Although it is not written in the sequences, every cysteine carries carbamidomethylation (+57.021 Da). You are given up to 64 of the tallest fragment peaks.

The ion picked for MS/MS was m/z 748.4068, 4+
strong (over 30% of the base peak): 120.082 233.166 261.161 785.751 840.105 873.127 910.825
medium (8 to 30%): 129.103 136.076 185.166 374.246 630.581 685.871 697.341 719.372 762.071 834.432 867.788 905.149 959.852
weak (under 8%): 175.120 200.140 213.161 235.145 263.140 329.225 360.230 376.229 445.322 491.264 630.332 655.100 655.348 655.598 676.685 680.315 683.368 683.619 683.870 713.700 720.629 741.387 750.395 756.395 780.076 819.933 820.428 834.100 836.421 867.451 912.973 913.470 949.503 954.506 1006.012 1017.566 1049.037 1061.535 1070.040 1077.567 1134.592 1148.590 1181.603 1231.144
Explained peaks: y(19)(3+) at 840.105, b(2) at 261.161, a(2) at 233.166, y(21)(3+) at 910.825, y(20)(3+) at 873.127, imm(F) at 120.082, y(18)(3+) at 785.751, b(3) at 374.246, y(6) at 697.341, y(17)(3+) at 762.071, y(11)(2+) at 685.871, internal-LV-CO at 185.166, y(16)(3+) at 719.372, y(22)(3+) at 959.852, imm(Y) at 136.076, y(21)(4+) 2nd isotope at 683.870, y(15)-NH3(2+) at 1006.012, y(21)(4+) isotope at 683.619, y(16)-NH3(2+) at 1070.040, y(1) at 175.120, y(20)(4+) isotope at 655.348, y(14)-NH3(2+) isotope at 913.470, internal-LV at 213.161, y(21)(4+) at 683.368, y(14)-NH3(2+) at 912.973, y(13)-NH3(2+) isotope at 820.428, y(20)(4+) 2nd isotope at 655.598, internal-VY-CO at 235.145, internal-FLV at 360.230, y(15)(3+) at 676.685, y(12)(2+) at 750.395, y(20)(4+) at 655.100, internal-VY at 263.140, y(7)-NH3 at 836.421, internal-AK at 200.140, internal-YAKQ at 491.264, y(8)-NH3 at 949.503, y(6)-NH3 at 680.315, y(13)-NH3(2+) at 819.933, y(9)-NH3 at 1077.567, y(12)-H2O(2+) at 741.387
Possible identities:
- LFLVYAKQWWREYLQIRPSHNSR: 99%
Modified residues: none
Elemental formula: C141H208N40O33
Backbone bonds with an ion: 12 of 22
Taxon: Homo sapiens
Stretches of unproven order: W9-R11, Y13-R17, P18-S22

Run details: Organism of origin: Homo sapiens. Proteolytic enzyme: trypsin. Method used for fragmentation: HCD.